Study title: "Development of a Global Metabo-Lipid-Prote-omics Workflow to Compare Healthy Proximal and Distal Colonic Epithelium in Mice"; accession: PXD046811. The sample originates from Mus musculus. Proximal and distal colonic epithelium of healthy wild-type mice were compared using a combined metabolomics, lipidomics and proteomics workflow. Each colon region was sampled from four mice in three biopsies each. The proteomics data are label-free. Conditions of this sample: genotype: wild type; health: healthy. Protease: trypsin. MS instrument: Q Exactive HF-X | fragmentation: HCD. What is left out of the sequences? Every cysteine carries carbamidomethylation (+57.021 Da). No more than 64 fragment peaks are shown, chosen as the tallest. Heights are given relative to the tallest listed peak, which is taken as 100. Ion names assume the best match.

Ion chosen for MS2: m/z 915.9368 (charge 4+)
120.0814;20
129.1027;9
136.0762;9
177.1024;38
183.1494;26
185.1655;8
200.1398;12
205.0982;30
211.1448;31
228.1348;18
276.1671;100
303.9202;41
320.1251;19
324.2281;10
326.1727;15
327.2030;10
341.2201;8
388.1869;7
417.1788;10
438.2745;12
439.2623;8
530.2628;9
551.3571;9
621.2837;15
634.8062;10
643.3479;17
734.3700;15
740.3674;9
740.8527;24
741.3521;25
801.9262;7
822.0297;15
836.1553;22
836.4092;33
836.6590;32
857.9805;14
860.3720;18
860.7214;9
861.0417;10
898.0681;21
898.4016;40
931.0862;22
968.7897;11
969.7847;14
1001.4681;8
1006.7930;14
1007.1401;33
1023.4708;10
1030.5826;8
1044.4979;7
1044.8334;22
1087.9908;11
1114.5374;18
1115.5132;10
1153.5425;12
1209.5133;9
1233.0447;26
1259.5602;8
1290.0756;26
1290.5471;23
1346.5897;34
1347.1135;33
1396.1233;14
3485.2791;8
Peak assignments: {"y2": 276.1671, "y5": 621.2837, "y6": 734.3700, "y10++": 634.8062, "y12++": 740.8527, "y16++": 1023.4708, "y17++": 1087.9908, "y20+++": 822.0297, "y21++": 1290.0756, "y21+++": 860.3720, "y22++": 1346.5897, "y22+++": 898.0681, "y23++": 1396.1233, "y23+++": 931.0862, "y24+++": 968.7897, "y25+++": 1006.7930, "y26+++": 1044.4979, "y28+++": 1114.5374, "y28++++": 836.1553, "b2": 205.0982, "b3": 320.1251, "b4": 417.1788, "b5": 530.2628, "b6": 643.3479, "b7-NH3": 740.3674, "a2": 177.1024, "PL-CO internal": 183.1494, "LN-CO internal": 200.1398, "PL internal": 211.1448, "LN internal": 228.1348, "PLL internal": 324.2281, "DPL internal": 326.1727, "NLV internal": 327.2030, "LLN internal": 341.2201, "PLLN internal": 438.2745, "PLLNL internal": 551.3571, "immonium F": 120.0814, "immonium Y": 136.0762, "y12++ iso1": 741.3521, "y28++++ iso1": 836.4092, "y28++++ iso2": 836.6590, "y22+++ iso1": 898.4016, "y26+++ iso1": 1044.8334}
Call: GFDPLLNLVLDGTMEYMRDPDDQYKLTEDTR
Confidence in the match: very strong, 99%
PTMs: none
Formula: C159H246N40O55S2
Monoisotopic mass: 3659.7124 Da
Mass error: +1.6 ppm
Backbone bonds with an ion: 17 of 30
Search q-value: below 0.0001
Protein match: U6 snRNA-associated Sm-like protein LSm7 (Lsm7, Q9CQQ8)
Protein positions: 39-69
Species: Mus musculus
Residues whose order the peaks leave open: G1-F2, G12-M14, Y16-D19, P20-D21, D22-K25, T27-D29, T30-R31